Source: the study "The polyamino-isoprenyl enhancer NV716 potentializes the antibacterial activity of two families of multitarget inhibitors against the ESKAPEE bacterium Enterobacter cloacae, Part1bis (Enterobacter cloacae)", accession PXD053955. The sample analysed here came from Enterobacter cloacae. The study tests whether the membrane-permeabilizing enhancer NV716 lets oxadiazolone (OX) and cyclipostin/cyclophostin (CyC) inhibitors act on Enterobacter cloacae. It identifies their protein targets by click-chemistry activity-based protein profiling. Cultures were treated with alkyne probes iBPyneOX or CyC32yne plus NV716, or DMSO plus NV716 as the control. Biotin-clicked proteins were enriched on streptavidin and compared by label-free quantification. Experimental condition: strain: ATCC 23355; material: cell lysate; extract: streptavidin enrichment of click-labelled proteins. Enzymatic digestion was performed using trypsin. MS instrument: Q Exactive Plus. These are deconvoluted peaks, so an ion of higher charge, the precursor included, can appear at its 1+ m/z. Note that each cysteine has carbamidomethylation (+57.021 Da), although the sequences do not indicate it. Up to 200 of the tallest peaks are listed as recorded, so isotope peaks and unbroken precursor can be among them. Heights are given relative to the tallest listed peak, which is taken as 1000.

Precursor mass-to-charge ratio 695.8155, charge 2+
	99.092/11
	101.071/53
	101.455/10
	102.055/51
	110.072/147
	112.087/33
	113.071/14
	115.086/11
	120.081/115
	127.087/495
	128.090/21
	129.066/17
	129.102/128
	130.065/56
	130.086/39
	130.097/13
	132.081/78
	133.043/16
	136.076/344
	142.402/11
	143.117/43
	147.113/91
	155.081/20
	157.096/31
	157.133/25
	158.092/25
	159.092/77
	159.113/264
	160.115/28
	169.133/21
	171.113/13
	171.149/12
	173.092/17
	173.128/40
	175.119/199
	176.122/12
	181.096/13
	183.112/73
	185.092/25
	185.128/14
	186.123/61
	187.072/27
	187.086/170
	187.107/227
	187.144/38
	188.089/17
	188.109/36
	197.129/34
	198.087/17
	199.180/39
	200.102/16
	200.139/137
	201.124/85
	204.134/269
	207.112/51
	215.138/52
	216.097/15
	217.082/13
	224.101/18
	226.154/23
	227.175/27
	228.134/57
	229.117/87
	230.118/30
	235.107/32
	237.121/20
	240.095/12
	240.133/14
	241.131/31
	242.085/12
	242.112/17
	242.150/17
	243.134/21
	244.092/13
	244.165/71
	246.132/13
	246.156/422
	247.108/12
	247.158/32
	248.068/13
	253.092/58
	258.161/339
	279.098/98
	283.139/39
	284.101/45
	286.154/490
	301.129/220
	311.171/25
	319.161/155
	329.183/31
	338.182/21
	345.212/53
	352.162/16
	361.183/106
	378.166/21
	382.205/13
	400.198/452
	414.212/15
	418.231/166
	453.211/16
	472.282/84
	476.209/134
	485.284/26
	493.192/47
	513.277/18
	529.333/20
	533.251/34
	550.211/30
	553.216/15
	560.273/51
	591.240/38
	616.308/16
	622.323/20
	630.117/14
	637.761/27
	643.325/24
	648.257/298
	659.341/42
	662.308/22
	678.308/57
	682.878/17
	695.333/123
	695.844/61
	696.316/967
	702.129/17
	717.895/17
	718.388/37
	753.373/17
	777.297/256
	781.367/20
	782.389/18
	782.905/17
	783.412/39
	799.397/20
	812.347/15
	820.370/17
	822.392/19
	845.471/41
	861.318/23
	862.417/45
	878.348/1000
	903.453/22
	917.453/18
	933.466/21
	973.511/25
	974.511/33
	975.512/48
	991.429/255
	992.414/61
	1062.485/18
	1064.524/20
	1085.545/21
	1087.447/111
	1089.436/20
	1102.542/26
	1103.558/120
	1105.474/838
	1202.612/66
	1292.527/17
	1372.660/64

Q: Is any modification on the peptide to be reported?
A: Modifications to report: none.

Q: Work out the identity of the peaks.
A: 102.055 -> E immonium, 112.087 -> R-NH3 immonium, 158.092 -> y1-NH3, 159.092 -> W immonium, 175.119 -> y1, 176.122 -> y1 iso1, 187.072 -> int. EG, 187.144 -> int. IT-CO, 197.129 -> int. IT-H2O, 200.139 -> int. NI-CO, 215.138 -> int. IT, 228.134 -> int. NI, 246.156 -> y2, 247.158 -> y2 iso1, 258.161 -> a2, 286.154 -> b2, 301.129 -> int. WN, 311.171 -> int. NIT-H2O, 329.183 -> int. NIT, 361.183 -> y3, 400.198 -> b3, 414.212 -> int. WNI, 476.209 -> y4, 485.284 -> a4, 513.277 -> b4, 591.240 -> y5, 637.761 -> y11-NH3^2, 648.257 -> y6, 777.297 -> y7, 782.389 -> b7-H2O, 861.318 -> y8-NH3, 878.348 -> y8, 991.429 -> y9, 1105.474 -> y10

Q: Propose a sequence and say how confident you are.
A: VWNITEGDDDAR
Match confidence: 0.99

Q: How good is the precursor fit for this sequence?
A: The computed m/z is 695.8153; the error is therefore +0.3 ppm.

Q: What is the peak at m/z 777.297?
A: That's y7 at m/z 777.297, in other words the last 7 residues (EGDDDAR), charge 1+.

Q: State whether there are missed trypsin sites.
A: No site was missed.